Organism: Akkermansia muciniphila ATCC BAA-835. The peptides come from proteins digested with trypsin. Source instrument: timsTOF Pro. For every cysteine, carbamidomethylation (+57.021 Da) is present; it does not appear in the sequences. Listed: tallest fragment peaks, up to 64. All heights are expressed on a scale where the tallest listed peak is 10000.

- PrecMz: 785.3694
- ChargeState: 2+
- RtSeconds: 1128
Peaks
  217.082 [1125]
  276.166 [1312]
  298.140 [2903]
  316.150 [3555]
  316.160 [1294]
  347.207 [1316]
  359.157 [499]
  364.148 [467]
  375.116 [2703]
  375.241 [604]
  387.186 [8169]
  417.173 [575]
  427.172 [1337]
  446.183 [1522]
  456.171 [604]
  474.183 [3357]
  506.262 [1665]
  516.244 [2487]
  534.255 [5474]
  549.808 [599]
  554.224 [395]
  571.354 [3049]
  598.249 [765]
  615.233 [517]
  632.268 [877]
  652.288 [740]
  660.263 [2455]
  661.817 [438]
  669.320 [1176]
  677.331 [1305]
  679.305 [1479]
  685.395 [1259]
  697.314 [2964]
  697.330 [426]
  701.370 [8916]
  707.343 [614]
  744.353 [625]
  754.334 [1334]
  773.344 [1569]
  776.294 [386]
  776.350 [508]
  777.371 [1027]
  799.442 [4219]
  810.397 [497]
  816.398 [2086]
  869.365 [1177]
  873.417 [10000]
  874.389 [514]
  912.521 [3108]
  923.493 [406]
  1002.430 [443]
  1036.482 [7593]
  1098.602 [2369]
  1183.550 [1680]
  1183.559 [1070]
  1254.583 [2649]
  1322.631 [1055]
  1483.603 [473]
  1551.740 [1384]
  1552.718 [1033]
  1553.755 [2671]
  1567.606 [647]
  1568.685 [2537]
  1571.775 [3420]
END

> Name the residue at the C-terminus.
R (arginine).

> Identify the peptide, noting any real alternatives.
1) DTVAFYGDPAWTAR [99%]

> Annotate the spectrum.
y3 = 347.207, y6 = 701.370, y7 = 816.398, y8 = 873.417, y9 = 1036.482, y10 = 1183.550, y11 = 1254.583, y12++ = 677.331, b2 = 217.082, b3 = 316.150, b4 = 387.186, b5 = 534.255, b6 = 697.314, b7 = 754.334, b8 = 869.365, b3-H2O = 298.140, b5-H2O = 516.244, b6-H2O = 679.305, a5 = 506.262, a6 = 669.320
Likely co-fragmented peptide: NGSDVWLNNPVVTR (2+, m/z 785.90): y2 = 276.166, y5 = 571.354, y6 = 685.395, y7 = 799.442, y8 = 912.521, y9 = 1098.602